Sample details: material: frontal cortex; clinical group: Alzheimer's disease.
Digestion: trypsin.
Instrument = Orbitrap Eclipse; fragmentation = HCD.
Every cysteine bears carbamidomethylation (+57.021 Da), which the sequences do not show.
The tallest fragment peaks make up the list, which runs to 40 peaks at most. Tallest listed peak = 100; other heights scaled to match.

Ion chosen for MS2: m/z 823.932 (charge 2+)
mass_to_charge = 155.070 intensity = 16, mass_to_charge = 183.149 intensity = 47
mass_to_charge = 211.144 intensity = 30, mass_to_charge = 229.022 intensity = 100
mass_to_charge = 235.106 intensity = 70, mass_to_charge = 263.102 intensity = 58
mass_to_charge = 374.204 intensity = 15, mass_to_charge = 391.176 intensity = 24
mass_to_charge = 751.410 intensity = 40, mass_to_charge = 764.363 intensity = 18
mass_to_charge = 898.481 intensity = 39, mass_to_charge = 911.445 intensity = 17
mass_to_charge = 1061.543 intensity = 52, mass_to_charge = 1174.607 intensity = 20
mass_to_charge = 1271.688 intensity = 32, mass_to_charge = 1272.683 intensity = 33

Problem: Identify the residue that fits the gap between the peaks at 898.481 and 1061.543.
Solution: The match is tyrosine (Y): gap 163.062, residue mass 163.063.

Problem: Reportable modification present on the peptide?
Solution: Modifications to report: none.

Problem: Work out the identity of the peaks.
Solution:
mz,ion
751.410,y(6)
898.481,y(7)
1061.543,y(8)
1271.688,y(10)
263.102,b(2)
235.106,a(2)
183.149,internal-LP-CO
211.144,internal-LP
374.204,internal-PLY
391.176,internal-FGW
1272.683,y(10) M+1

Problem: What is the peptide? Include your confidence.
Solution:
1. DFLPLYFGWFLTK (prob. 99%)

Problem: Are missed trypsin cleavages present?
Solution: No site was missed.

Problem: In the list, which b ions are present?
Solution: b2.

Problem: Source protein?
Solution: 2',3'-cyclic-nucleotide 3'-phosphodiesterase (CNP, P09543), residues 184 to 196.